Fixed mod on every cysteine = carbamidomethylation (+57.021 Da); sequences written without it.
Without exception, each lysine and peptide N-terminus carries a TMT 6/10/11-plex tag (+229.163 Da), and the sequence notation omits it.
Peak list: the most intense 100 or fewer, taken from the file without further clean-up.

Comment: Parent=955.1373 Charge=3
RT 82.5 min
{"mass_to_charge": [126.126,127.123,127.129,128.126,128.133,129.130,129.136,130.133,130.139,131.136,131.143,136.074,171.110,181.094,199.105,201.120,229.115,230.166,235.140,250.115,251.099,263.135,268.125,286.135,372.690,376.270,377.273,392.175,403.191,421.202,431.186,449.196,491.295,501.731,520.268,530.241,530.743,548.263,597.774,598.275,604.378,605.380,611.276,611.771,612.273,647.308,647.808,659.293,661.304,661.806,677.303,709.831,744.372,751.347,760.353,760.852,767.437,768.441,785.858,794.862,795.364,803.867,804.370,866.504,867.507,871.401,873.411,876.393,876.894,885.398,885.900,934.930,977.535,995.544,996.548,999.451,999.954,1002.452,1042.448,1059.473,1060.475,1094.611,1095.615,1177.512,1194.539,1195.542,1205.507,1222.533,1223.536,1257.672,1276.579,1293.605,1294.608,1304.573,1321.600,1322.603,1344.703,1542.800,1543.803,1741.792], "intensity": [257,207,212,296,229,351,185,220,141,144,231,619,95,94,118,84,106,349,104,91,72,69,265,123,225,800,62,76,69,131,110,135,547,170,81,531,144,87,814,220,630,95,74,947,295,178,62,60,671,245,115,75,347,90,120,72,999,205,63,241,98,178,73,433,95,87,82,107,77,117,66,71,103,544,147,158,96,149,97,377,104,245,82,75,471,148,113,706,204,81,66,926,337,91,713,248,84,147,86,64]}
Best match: RNEDEEGYVPTSYVEVYLDK
Assignment confidence: 0.99
Modifications: only the fixed ones | Calculated monoisotopic mass: 2862.4329 Da | Precursor mass error: -15.0 ppm | Cleavages seen: 16 of 19 | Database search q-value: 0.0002 | From protein: Formin-binding protein 1 (Fnbp1, Q80TY0) | Observed mass: 2862.390 Da | Order not fixed by the main ion series: R1-D4
Identified fragments:
reporter ion	126.13
reporter ion	127.12
reporter ion	127.13
reporter ion	128.13
reporter ion	128.13
reporter ion	129.13
reporter ion	129.14
reporter ion	130.13
reporter ion	130.14
reporter ion	131.14
reporter ion	131.14
immonium Y	136.07
internal-PT-CO	171.11
internal-PT-H2O	181.09
internal-PT	199.11
internal-VE-CO	201.12
internal-VE	229.12
cleaved tag	230.17
internal-YV-CO	235.14
internal-SY	251.10
internal-YV	263.14
internal-PTS-H2O	268.13
internal-PTS	286.14
b4 2+	372.69
y1	376.27
y1 isotope	377.27
internal-YVE	392.18
internal-EGYV	449.20
y2	491.30
b6 2+	501.73
b7 2+	530.24
b7 2+ isotope	530.74
internal-PTSYV	548.26
y3	604.38
y3 isotope	605.38
b8 2+	611.77
b8 2+ isotope	612.27
b9 2+	661.30
b9 2+ isotope	661.81
internal-PTSYVE	677.30
b10 2+	709.83
b4	744.37
b11-H2O 2+	751.35
b11 2+	760.35
b11 2+ isotope	760.85
y4	767.44
y4 isotope	768.44
b12-H2O 2+	794.86
b12-H2O 2+ isotope	795.36
b12 2+	803.87
b12 2+ isotope	804.37
y5	866.50
y5 isotope	867.51
b5	873.41
b13-H2O 2+	876.39
b13-H2O 2+ isotope	876.89
b13 2+	885.40
b13 2+ isotope	885.90
b14 2+	934.93
y6-H2O	977.54
y6	995.54
y6 isotope	996.55
b15 2+	999.45
b15 2+ isotope	999.95
b6	1002.45
b7-NH3	1042.45
b7	1059.47
b7 isotope	1060.48
y7	1094.61
y7 isotope	1095.62
a8	1194.54
a8 isotope	1195.54
b8-NH3	1205.51
b8	1222.53
b8 isotope	1223.54
y8	1257.67
a9	1293.61
a9 isotope	1294.61
b9-NH3	1304.57
b9	1321.60
b9 isotope	1322.60
y9	1344.70
y11	1542.80
y11 isotope	1543.80

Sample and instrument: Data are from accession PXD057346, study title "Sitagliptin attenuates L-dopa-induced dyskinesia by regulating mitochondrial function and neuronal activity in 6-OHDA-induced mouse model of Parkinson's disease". Derived from Mus musculus. Sample conditions: run type: fraction series; material: striatum; mixed conditions: vehicle + L-dopa and sitagliptin + L-dopa; fraction: fraction 09. Proteins were subjected to digestion with trypsin. Acquisition: HCD on Orbitrap Exploris 240.